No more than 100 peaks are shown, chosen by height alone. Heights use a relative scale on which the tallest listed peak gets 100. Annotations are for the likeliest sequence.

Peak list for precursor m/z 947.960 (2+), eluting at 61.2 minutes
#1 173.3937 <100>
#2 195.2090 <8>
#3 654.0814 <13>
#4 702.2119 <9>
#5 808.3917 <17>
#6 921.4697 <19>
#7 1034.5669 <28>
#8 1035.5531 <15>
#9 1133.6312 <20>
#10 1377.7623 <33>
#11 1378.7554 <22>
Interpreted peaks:
808.39 → y8
921.47 → y9
1034.57 → y10
1133.63 → y11
1377.76 → y13
1378.76 → y13 isotope
Candidate: TDGEDPFVLLGSMISDAK, 90%
PTMs: none
Chemical formula: C82H131N19O30S
Backbone bonds with an ion: 5 of 17
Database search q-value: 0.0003
Taxon: Ferrimicrobium acidiphilum

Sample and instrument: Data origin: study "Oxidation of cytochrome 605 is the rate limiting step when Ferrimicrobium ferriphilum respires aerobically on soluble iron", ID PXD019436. Organism(s): Ferrimicrobium acidiphilum DSM 19497. Sample conditions: run type: fraction series; strain: DSM 19497; material: cells; fraction: basic reverse phase fraction 12. Protease used: trypsin. Peptides were fragmented with HCD and the spectra were recorded on Orbitrap Fusion.